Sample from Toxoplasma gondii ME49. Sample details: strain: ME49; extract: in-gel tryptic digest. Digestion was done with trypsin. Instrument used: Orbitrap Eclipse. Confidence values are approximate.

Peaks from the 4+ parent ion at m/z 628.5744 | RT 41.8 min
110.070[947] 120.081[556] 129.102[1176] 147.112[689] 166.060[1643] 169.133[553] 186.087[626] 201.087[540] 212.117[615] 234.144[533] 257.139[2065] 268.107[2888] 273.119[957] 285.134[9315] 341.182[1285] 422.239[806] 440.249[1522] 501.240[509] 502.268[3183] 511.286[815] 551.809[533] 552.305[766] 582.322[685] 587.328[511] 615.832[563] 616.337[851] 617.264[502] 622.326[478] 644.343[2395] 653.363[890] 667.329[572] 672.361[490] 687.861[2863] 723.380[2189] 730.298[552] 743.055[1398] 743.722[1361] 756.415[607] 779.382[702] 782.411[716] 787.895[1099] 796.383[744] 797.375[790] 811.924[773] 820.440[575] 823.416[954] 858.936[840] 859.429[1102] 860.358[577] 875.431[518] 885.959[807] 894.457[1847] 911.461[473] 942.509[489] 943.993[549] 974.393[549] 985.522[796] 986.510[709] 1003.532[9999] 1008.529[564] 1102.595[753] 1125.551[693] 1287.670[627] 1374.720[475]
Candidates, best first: {"FHPDKVAAAEASGGAVPQRPSGFSK": "99%"}
Modifications: none
Theoretical neutral mass: 2510.2666 Da
Precursor error: +0.7 ppm
Matched intensity: 72%
Backbone bonds with an ion: 17 of 24
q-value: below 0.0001
Protein: DnaJ domain-containing protein (TGME49_267430, S8EVU5)
Residues: 88-112
Species: Toxoplasma gondii
Measured neutral mass: 2510.268 Da
Order not fixed by the main ion series: F1-H2, P3-D4, P17-R19, P20-F23
Matched peaks:
1003.532  y9
285.134  b2
502.268  y9++
687.861  y14++
644.343  y13++
723.380  y15++
257.139  a2
894.457  y19++
440.249  internal PDKV
743.055  y23+++
341.182  internal PDK
129.102  y1-H2O
787.895  y16++
273.119  internal ASGG
823.416  y17++
110.070  H immonium
616.337  y12++ isotope
858.936  y18++
511.286  internal PDKVA
985.522  y9-H2O
1102.595  y10
986.510  y9-NH3
779.382  y16-NH3++
147.112  y1
582.322  internal PDKVAA
1287.670  y13
186.087  internal GGA
615.832  y12++
120.081  F immonium
943.993  y20++
201.087  internal AE
234.144  y2
551.809  y10++
587.328  y11++
672.361  y21+++
622.326  y6
1374.720  y14